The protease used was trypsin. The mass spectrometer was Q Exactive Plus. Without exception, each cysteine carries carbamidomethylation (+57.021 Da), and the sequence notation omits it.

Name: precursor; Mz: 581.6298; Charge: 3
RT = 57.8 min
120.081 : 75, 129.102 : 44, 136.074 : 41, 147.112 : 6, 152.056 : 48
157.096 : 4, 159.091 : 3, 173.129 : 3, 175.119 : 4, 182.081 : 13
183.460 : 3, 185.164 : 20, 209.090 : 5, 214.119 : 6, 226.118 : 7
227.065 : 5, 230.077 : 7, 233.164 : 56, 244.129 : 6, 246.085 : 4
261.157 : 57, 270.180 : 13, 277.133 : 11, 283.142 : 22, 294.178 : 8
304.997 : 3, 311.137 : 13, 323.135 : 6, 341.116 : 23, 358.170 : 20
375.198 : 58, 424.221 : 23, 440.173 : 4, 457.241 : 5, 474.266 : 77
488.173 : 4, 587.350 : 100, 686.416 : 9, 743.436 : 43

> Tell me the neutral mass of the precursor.
1741.868 Da, from (m/z − 1.00728) × 3.

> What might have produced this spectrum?
* FLYFEDNAGVIVNNK | 99%

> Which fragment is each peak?
120.081 (imm(F)), 129.102 (y1-H2O), 136.074 (imm(Y)), 147.112 (y1), 157.096 (int(GV)), 214.119 (int(VN)), 230.077 (int(DN)), 233.164 (a2), 244.129 (y2-NH3), 261.157 (b2), 270.180 (int(GVI)), 283.142 (int(YF-CO)), 294.178 (y5 2+), 311.137 (int(YF)), 358.170 (y3-NH3), 375.198 (y3), 424.221 (b3), 457.241 (y4-NH3), 474.266 (y4), 587.350 (y5), 686.416 (y6), 743.436 (y7)

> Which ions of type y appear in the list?
y1, y3, y4, y5, y6 and y7.

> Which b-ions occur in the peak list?
b2 and b3.